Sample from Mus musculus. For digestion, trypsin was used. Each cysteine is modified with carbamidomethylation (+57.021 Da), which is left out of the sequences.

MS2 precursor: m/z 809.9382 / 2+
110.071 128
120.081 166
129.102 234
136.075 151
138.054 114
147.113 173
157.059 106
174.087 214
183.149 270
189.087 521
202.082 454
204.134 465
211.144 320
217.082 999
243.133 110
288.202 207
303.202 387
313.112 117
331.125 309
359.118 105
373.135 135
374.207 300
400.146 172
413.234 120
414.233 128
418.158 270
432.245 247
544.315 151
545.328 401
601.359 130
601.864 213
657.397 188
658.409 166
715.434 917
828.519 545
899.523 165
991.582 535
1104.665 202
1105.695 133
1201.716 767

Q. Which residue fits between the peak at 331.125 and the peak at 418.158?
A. The difference is 87.033, which corresponds to serine (S), residue mass 87.032.

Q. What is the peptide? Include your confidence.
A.
* SENSPLYIGILEVGK | 99%

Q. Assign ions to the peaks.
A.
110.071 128 unknown
120.081 166 unknown
129.102 234 y1-H2O
136.075 151 imm. Y
138.054 114 unknown
147.113 173 y1
157.059 106 unknown
174.087 214 int NS-CO
183.149 270 int PL-CO
189.087 521 a2
202.082 454 int NS
204.134 465 y2
211.144 320 int PL
217.082 999 b2
243.133 110 int LE
288.202 207 unknown
303.202 387 y3
313.112 117 b3-H2O
331.125 309 b3
359.118 105 unknown
373.135 135 unknown
374.207 300 int PLY
400.146 172 b4-H2O
413.234 120 unknown
414.233 128 y4-H2O
418.158 270 b4
432.245 247 y4
544.315 151 int PLYIG
545.328 401 y5
601.359 130 y11 2+
601.864 213 unknown
657.397 188 int PLYIGI
658.409 166 y6
715.434 917 y7
828.519 545 y8
899.523 165 unknown
991.582 535 y9
1104.665 202 y10
1105.695 133 unknown
1201.716 767 y11

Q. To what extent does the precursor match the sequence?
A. Since the calculated m/z is 809.9380, the error works out to +0.3 ppm.

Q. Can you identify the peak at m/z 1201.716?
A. m/z 1201.716, ion y11, the last 11 residues (PLYIGILEVGK), charge 1+.

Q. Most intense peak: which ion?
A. m/z 217.082 is identified as b2, representing the first 2 residues (SE), charge 1+.

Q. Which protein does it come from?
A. Solute carrier organic anion transporter family member 1A6 (Slco1a6, Q99J94), residues 189 to 203.